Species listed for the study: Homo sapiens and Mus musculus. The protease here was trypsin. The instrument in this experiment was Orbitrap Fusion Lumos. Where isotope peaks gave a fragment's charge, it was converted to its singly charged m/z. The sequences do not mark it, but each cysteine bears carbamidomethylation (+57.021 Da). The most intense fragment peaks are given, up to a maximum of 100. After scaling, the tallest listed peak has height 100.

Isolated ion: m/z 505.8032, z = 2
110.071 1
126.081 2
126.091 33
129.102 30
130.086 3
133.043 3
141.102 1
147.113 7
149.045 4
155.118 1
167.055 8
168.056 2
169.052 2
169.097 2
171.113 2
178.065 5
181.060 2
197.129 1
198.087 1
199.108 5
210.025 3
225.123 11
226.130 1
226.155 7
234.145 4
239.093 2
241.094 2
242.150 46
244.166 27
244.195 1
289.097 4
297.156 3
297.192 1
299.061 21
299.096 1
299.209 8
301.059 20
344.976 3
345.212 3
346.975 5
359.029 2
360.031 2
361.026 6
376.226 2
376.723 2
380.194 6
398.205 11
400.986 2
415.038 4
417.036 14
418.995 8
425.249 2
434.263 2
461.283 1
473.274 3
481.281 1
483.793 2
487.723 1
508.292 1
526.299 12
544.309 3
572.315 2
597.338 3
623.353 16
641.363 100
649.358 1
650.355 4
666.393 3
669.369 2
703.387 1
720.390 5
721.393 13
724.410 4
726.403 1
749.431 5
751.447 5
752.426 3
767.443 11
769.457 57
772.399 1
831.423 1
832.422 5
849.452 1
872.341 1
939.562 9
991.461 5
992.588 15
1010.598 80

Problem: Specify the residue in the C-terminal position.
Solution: K, that is, lysine.

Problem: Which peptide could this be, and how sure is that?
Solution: AK[Acetyl]KPAGATPK
Confidence: high
Competing matches: nothing close

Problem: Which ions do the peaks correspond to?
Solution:
immonium K(ac)-NH3: 126.091
y1-H2O+: 129.102
y1-NH3+: 130.086
int(PA-CO): 141.102
y1+: 147.113
int(PA): 169.097
int(TP-CO): 171.113
int(TP): 199.108
b2-NH3+: 225.123
y2-H2O+: 226.155
b2+: 242.150
y2+: 244.166
int(PAGA): 297.156
int(KPA): 297.192
int(K[Acetyl]K): 299.209
y3+: 345.212
y8-H2O++: 376.226
y8-NH3++: 376.723
int(PAGAT): 398.205
y9-H2O++: 461.283
y5+: 473.274
y6-H2O+: 526.299
y6+: 544.309
y7-H2O+: 623.353
y7+: 641.363
b7+: 666.393
b8-H2O+: 749.431
y8-H2O+: 751.447
y8-NH3+: 752.426
b8+: 767.443
y8+: 769.457
y9+: 939.562
p+: 1010.598

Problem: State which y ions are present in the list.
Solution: y1, y2, y3, y5, y6, y7, y8 and y9.